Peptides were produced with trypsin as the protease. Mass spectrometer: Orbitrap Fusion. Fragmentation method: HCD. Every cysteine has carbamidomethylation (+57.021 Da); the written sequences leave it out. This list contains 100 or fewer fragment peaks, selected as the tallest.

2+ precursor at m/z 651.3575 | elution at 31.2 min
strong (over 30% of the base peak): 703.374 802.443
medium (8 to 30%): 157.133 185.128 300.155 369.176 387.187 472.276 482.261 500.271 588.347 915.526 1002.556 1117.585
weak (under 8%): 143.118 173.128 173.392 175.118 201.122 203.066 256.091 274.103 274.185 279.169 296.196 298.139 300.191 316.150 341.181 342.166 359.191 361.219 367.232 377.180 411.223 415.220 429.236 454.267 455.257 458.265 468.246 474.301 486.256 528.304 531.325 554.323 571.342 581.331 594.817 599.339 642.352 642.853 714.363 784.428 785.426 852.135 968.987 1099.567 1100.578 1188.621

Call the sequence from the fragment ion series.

Precursor m/z = 651.3575, charge = 2+, neutral mass = 1300.700 Da.

The y ladder begins at 19.018 (water plus a proton) and is read from the C-terminus:
y1 175.118: +156.100 = R
y2 274.185: +99.067 = V
y3 361.219: +87.034 = S
y4 474.301: +113.082 = L/I
y5 531.325: +57.024 = G
y6 588.347: +57.022 = G
y7 703.374: +115.027 = D
y8 802.443: +99.069 = V
y9 915.526: +113.083 = L/I
y10 1002.556: +87.030 = S
y11 1117.585: +115.029 = D
y12 1188.621: +71.036 = A
The whole peptide (MH+) lies 113.09 above the last y ion, matching L/I

The b series is read from the N-terminus and starts from a proton (1.007):
b2 185.128: +184.121 = a gap consistent with A + L/I
b3 300.155: +115.027 = D
b4 387.187: +87.032 = S
b5 500.271: +113.084 = L/I
b6 599.339: +99.068 = V
b7 714.363: +115.024 = D

The matching peptide is LADSIVDGGLSVR; 1300.699 Da is its calculated mass. The steps do not tell L from I, so the letters chosen there are not shown by the ladders.

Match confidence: 99%
Annotated peaks: 157.133 -> a2 | 173.128 -> int. SI-CO | 175.118 -> y1 | 185.128 -> b2 | 201.122 -> int. SI | 203.066 -> int. DS | 256.091 -> int. ADS-H2O | 274.103 -> int. ADS | 274.185 -> y2 | 298.139 -> int. DSI-H2O | 300.155 -> b3 | 300.191 -> int. SIV | 316.150 -> int. DSI | 359.191 -> a4 | 361.219 -> y3 | 369.176 -> b4-H2O | 387.187 -> b4 | 415.220 -> int. DSIV | 458.265 -> y9++ | 472.276 -> a5 | 474.301 -> y4 | 482.261 -> b5-H2O | 500.271 -> b5 | 531.325 -> y5 | 571.342 -> a6 | 581.331 -> b6-H2O | 588.347 -> y6 | 594.817 -> y12++ | 599.339 -> b6 | 642.352 -> p-H2O++ | 642.853 -> p-H2O++ iso1 | 703.374 -> y7 | 714.363 -> b7 | 784.428 -> y8-H2O | 802.443 -> y8 | 915.526 -> y9 | 1002.556 -> y10 | 1099.567 -> y11-H2O | 1117.585 -> y11 | 1188.621 -> y12